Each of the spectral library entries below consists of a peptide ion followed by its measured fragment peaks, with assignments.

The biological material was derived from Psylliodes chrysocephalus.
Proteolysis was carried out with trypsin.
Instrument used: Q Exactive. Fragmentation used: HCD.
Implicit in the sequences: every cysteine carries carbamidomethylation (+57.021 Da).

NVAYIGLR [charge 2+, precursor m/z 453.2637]
70.066	18	?
72.081	49	imm V
84.045	3	?
84.081	4	?
86.097	46	imm L/I
87.055	4	a1
88.040	11	?
101.071	6	?
102.055	3	?
120.081	53	?
127.086	4	?
129.102	9	?
130.087	5	?
131.117	3	?
136.076	20	imm Y
141.103	9	?
143.118	8	int VA-CO
147.113	10	?
153.102	8	?
159.113	5	?
169.097	12	?
171.112	5	int VA
175.119	11	y1
177.102	6	?
185.164	3	?
186.124	100	a2
187.107	3	?
197.127	3	?
201.105	8	?
205.096	4	?
214.119	33	b2
217.096	3	?
223.155	3	?
226.118	3	?
235.108	7	int AY
242.149	3	?
260.197	3	?
263.102	4	?
277.117	3	?
285.156	9	b3
288.202	3	y2
292.128	3	?
345.224	10	y3
365.221	3	?
401.232	6	?
402.234	8	?
436.234	3	?
441.272	5	?
458.308	10	y4
472.322	4	?
514.802	3	?
533.323	4	?
547.298	3	?
587.296	3	?
619.389	3	?
621.371	17	y5
630.816	3	?
642.328	3	?
662.369	3	?
663.368	3	?
676.339	7	?
692.408	45	y6
801.450	3	?
807.377	3	?
Probability: 99%